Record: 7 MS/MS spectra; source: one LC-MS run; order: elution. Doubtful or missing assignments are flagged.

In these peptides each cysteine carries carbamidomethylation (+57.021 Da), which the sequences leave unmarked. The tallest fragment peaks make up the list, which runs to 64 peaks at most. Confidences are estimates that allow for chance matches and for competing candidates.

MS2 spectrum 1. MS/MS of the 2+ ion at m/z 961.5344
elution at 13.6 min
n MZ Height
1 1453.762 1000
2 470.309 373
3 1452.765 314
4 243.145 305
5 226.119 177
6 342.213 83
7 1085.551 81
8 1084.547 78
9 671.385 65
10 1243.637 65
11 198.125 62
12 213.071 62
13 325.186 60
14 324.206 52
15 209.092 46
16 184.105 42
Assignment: KVNKPLSAHFEAAGVTPR
Chance of being right: 60%
Also possible: something else (40%)
Ions assigned:
y7	671.39
y10	1084.55
y14	1452.77
b3	342.21
b4	470.31
b3-H2O	324.21
b3-NH3	325.19
y10 M+1	1085.55

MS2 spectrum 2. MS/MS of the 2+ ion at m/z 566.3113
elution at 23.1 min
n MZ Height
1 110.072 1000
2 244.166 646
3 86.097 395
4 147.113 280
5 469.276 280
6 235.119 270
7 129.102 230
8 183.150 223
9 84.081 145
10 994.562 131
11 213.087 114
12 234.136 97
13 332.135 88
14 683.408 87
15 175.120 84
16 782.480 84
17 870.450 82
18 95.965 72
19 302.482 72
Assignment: HPDVTLPGAPK
Chance of being right: 99%
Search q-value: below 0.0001
Ions assigned:
y1	147.11
y2	244.17
y5	469.28
y7	683.41
y8	782.48
y10	994.56
b2	235.12
y1-H2O	129.10
b3-H2O	332.14
b9-H2O	870.45
PD internal	213.09
immonium K-NH3	84.08
immonium L/I	86.10
immonium H	110.07

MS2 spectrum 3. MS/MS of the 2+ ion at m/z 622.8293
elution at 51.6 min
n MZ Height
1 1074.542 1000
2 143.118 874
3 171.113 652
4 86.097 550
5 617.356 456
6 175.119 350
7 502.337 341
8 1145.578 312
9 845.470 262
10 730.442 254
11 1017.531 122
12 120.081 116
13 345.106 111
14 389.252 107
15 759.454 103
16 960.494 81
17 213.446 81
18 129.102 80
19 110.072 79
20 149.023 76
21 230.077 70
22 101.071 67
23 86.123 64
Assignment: VAGGDDIDLTIR
Chance of being right: 99%
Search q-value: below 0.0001
Ions assigned:
y1	175.12
y3	389.25
y4	502.34
y5	617.36
y6	730.44
y7	845.47
y8	960.49
y9	1017.53
y10	1074.54
y11	1145.58
b2	171.11
a2	143.12
GGD internal	230.08
GGDD internal	345.11
immonium L/I	86.10

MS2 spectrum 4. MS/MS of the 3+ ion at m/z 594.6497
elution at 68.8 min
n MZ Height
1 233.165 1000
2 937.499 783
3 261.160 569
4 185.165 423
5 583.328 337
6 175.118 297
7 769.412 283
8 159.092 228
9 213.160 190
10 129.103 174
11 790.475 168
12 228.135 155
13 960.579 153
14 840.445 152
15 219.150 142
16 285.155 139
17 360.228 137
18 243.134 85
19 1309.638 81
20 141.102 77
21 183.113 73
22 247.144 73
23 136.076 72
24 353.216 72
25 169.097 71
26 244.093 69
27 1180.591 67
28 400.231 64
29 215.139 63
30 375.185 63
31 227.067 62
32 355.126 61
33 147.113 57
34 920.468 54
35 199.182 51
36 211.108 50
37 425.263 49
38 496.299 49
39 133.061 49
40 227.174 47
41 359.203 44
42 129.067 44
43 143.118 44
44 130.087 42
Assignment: IFVIEDQPAWSAHLR
Chance of being right: 99%
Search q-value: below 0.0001
Ions assigned:
y1	175.12
y3	425.26
y4	496.30
y5	583.33
y6	769.41
y7	840.45
y8	937.50
y10	1180.59
y11	1309.64
b2	261.16
b3	360.23
y8-NH3	920.47
a2	233.17
PA-CO internal	141.10
PA internal	169.10
VI-CO internal	185.17
VI internal	213.16
IE-CO internal	215.14
FV-CO internal	219.15
IE internal	243.13
DQ internal	244.09
FV internal	247.14
immonium W	159.09

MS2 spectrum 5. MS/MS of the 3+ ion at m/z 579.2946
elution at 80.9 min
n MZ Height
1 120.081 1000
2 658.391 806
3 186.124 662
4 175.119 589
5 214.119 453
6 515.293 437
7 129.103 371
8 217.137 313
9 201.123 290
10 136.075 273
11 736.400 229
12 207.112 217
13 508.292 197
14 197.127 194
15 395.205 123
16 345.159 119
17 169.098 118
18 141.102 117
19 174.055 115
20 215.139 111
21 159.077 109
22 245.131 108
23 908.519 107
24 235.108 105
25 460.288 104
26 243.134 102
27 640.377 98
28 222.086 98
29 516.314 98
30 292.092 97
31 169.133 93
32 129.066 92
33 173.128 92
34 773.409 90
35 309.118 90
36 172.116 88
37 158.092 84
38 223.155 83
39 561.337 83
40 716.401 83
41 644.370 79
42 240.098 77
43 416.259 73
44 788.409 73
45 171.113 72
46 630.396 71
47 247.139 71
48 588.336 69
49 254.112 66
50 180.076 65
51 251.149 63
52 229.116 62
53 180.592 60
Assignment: NVMIEAASFDPTTIAR
Chance of being right: 90%
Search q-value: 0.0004
Ions assigned:
y1	175.12
y4	460.29
y5	561.34
y6	658.39
y7	773.41
b2	214.12
b3	345.16
y1-NH3	158.09
y6-H2O	640.38
a2	186.12
AS internal	159.08
TI-H2O internal	197.13
SF-CO internal	207.11
TI internal	215.14
MI-CO internal	217.14
SF internal	235.11
IE internal	243.13
MI internal	245.13
immonium F	120.08

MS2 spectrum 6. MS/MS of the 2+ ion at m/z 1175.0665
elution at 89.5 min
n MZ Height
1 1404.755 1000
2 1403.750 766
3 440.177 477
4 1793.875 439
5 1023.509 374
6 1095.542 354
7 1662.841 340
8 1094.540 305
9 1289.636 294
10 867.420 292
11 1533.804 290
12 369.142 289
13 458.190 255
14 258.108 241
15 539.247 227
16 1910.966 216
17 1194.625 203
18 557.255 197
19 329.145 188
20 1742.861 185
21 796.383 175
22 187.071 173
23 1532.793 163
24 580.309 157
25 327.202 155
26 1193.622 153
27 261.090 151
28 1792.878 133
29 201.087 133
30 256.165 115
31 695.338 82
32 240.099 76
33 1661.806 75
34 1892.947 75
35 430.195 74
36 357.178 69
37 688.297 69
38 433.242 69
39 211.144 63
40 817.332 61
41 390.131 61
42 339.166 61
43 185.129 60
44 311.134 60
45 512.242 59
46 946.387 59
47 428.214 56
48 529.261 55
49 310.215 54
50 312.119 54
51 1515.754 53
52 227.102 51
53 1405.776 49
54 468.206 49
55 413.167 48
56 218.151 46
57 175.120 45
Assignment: EAEGAVMEEPIVAGVATDFSQAK
Chance of being right: 99%
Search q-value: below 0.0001
Ions assigned:
y2	218.15
y4	433.24
y5	580.31
y6	695.34
y7	796.38
y8	867.42
y10	1023.51
y11	1094.54
y12	1193.62
y14	1403.75
y15	1532.79
y17	1792.88
b2	201.09
b5	458.19
b6	557.26
b7	688.30
b8	817.33
b9	946.39
y15-NH3	1515.75
b3-H2O	312.12
b4-H2O	369.14
b5-H2O	440.18
b6-H2O	539.25
a5	430.20
a6	529.26
EG internal	187.07
PI internal	211.14
EP internal	227.10
AEG-H2O internal	240.10
AEG internal	258.11
ME internal	261.09
PIV internal	310.22
VAGV internal	327.20
AEGA internal	329.15
EGAV internal	357.18
MEE internal	390.13
y11 M+1	1095.54
y12 M+1	1194.63
y14 M+1	1404.76
y15 M+1	1533.80

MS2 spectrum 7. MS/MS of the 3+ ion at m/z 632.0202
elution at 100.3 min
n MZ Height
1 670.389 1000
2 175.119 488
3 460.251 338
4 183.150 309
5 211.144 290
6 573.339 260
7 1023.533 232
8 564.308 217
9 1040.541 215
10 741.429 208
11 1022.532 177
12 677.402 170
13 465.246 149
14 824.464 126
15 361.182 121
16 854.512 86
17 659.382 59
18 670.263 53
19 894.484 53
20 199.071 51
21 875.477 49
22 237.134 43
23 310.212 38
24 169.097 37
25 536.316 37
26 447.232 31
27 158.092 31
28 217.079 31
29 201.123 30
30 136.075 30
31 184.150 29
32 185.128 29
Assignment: EVVHVLFSEIAPLVADR
Chance of being right: 99%
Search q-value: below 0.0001
Ions assigned:
y1	175.12
y3	361.18
y4	460.25
y5	573.34
y6	670.39
y7	741.43
y8	854.51
b4	465.25
b5	564.31
b6	677.40
b7	824.46
b9	1040.54
y1-NH3	158.09
b4-H2O	447.23
b6-H2O	659.38
b9-H2O	1022.53
a2	201.12
a5	536.32
AP internal	169.10
PL-CO internal	183.15
IA internal	185.13
PL internal	211.14
VH internal	237.13
PLV internal	310.21

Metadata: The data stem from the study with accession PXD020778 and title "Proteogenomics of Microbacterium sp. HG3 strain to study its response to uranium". The sample comes from Microbacterium sp. Sample details: strain: HG3. Enzyme: trypsin. The instrument used was Q Exactive HF.